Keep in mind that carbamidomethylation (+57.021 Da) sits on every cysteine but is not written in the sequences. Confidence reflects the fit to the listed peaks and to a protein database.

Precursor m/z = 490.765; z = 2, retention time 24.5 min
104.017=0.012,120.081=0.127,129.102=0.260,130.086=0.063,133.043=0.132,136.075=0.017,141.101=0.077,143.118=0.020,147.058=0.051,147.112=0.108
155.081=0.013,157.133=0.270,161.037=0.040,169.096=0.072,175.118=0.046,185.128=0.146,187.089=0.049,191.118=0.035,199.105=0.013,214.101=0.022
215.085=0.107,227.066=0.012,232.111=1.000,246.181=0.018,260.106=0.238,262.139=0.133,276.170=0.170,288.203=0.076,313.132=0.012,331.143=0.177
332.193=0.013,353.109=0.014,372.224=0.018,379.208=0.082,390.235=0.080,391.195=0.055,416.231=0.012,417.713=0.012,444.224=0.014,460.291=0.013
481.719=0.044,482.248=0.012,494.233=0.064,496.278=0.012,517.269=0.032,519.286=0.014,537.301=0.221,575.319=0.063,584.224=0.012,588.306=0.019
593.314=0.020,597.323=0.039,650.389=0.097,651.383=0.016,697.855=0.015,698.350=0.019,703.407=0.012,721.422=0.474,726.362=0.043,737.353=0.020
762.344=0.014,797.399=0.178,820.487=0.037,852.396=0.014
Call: CVAIFKDK
Match confidence: near certain, 99%
Modifications: only the fixed ones | Molecular formula: C44H73N11O12S | Share of listed intensity explained: 73% | Bond coverage: 7 of 7 | Source protein: mRNA export factor RAE1 (RAE1, P78406) | Organism: Homo sapiens | Order taken from the database: none
What each peak is:
104.017=0.012 "unassigned",120.081=0.127 "imm(F)",129.102=0.260 "y1-H2O",130.086=0.063 "y1-NH3",133.043=0.132 "a1",136.075=0.017 "unassigned",141.101=0.077 "unassigned",143.118=0.020 "unassigned",147.058=0.051 "unassigned",147.112=0.108 "y1"
155.081=0.013 "unassigned",157.133=0.270 "int AI-CO",161.037=0.040 "unassigned",169.096=0.072 "unassigned",175.118=0.046 "unassigned",185.128=0.146 "int AI",187.089=0.049 "unassigned",191.118=0.035 "unassigned",199.105=0.013 "unassigned",214.101=0.022 "unassigned"
215.085=0.107 "unassigned",227.066=0.012 "unassigned",232.111=1.000 "a2",246.181=0.018 "unassigned",260.106=0.238 "b2",262.139=0.133 "y2",276.170=0.170 "int FK",288.203=0.076 "unassigned",313.132=0.012 "b3-H2O",331.143=0.177 "b3"
332.193=0.013 "unassigned",353.109=0.014 "unassigned",372.224=0.018 "y3-H2O",379.208=0.082 "unassigned",390.235=0.080 "y3",391.195=0.055 "int FKD",416.231=0.012 "a4",417.713=0.012 "b7++",444.224=0.014 "b4",460.291=0.013 "int AIFK"
481.719=0.044 "unassigned",482.248=0.012 "precursor-NH3++",494.233=0.064 "unassigned",496.278=0.012 "unassigned",517.269=0.032 "unassigned",519.286=0.014 "y4-H2O",537.301=0.221 "y4",575.319=0.063 "unassigned",584.224=0.012 "unassigned",588.306=0.019 "unassigned"
593.314=0.020 "unassigned",597.323=0.039 "unassigned",650.389=0.097 "y5",651.383=0.016 "unassigned",697.855=0.015 "unassigned",698.350=0.019 "unassigned",703.407=0.012 "y6-H2O",721.422=0.474 "y6",726.362=0.043 "unassigned",737.353=0.020 "unassigned"
762.344=0.014 "unassigned",797.399=0.178 "unassigned",820.487=0.037 "y7",852.396=0.014 "unassigned"

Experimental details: The sample was prepared from Homo sapiens. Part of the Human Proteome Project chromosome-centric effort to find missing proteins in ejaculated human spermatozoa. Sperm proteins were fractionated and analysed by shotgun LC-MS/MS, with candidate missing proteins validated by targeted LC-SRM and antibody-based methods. Recorded for this sample: material: ejaculated spermatozoa. The protein sample was treated with trypsin for digestion. Precursor fragmentation: HCD.